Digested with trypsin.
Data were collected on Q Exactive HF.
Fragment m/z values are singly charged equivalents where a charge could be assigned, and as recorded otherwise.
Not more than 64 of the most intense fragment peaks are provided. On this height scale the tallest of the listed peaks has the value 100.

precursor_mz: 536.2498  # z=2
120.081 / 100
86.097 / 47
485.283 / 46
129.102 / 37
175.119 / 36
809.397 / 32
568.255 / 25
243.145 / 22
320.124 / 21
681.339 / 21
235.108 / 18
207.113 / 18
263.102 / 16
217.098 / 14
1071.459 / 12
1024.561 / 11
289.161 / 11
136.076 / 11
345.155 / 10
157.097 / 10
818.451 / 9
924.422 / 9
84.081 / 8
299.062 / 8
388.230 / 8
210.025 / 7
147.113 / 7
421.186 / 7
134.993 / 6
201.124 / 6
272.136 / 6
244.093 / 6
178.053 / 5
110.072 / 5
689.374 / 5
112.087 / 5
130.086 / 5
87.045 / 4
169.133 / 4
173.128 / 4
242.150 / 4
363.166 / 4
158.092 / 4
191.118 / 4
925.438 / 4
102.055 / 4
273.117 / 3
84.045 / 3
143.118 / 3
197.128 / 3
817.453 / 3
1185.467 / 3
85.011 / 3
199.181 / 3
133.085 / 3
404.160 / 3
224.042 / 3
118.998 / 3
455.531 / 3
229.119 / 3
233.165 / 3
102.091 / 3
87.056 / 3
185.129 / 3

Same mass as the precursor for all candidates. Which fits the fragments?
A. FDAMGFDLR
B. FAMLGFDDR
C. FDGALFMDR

C
Matches (b and y ions) = 4 for A, 2 for B and 8 for C.

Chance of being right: 99%
Ion assignments: y1 (175.119), y3 (421.186), y4 (568.255), y5 (681.339), y7 (809.397), y8 (924.422), b2 (263.102), b3 (320.124), y1-NH3 (158.092), y2-H2O (272.136), y2-NH3 (273.117), y3-NH3 (404.160), a2 (235.108), internal-AL (185.129), internal-GAL (242.150), internal-DGA (244.093), immonium L/I (86.097), immonium R-NH3 (112.087), immonium F (120.081)